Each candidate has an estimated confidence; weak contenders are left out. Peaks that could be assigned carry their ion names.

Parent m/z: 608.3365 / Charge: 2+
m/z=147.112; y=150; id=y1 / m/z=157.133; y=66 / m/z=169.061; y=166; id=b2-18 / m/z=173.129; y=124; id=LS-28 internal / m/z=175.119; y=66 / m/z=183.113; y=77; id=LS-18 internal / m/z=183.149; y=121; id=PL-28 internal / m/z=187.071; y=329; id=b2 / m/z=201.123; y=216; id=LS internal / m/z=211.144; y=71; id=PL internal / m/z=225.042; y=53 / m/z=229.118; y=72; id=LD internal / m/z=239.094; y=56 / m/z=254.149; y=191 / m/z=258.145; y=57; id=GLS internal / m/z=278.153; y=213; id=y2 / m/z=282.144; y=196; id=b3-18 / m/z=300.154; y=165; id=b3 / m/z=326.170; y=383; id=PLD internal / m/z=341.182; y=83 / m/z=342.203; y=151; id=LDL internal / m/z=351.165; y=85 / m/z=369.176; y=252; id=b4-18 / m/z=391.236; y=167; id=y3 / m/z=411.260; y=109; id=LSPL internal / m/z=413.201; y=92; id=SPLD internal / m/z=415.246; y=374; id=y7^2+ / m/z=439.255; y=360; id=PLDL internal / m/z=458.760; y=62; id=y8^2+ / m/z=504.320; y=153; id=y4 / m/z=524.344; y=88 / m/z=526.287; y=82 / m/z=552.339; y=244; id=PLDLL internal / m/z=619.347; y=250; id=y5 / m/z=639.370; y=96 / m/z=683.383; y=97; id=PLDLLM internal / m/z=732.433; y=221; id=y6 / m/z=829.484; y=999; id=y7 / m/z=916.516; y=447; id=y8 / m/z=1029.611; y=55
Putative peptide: EGLSPLDLLMK [near certain]
Monoisotopic mass: 1214.6581 Da
Precursor mass error: +0.3 ppm
Bonds covered: 9 of 10
Neutral mass: 1214.658 Da
Stretches of unproven order: E1-G2

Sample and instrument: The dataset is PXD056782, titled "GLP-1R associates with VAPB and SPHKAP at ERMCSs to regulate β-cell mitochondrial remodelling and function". Species: Rattus norvegicus. Conditions of this sample: material: beta cell line (insulinoma cells); extract: anti-FLAG co-immunoprecipitate, on-bead tryptic digest. Proteolysis: trypsin. The instrument was Q Exactive, and the fragmentation method was HCD.